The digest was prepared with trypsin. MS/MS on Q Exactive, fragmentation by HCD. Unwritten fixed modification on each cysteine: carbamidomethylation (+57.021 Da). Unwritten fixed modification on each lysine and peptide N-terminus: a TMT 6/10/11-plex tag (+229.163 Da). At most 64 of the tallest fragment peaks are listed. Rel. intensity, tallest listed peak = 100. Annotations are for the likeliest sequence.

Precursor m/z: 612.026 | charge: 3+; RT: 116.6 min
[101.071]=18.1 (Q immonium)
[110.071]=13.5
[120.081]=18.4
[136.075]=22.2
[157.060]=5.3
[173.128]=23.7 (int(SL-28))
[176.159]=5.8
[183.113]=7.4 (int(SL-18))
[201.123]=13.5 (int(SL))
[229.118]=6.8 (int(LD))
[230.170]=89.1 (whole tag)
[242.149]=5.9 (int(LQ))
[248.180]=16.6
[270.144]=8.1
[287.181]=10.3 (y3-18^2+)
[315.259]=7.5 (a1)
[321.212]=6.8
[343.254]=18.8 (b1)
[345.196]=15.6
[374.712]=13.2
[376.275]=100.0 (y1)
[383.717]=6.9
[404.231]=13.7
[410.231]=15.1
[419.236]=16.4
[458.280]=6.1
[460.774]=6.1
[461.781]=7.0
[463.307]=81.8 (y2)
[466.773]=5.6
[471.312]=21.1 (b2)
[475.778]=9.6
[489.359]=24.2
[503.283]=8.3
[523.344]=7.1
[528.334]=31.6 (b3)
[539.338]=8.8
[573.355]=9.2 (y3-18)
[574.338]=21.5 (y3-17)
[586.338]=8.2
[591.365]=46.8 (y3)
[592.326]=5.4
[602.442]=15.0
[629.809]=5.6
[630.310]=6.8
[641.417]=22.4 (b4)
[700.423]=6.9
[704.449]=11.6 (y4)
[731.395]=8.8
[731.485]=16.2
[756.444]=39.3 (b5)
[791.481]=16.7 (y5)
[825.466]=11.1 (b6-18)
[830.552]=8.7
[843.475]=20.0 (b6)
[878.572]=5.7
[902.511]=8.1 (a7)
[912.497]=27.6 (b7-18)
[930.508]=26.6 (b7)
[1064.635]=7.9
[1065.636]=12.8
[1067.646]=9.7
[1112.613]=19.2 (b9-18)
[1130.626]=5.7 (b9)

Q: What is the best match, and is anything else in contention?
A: IQGLDSSLSLQSK [99%]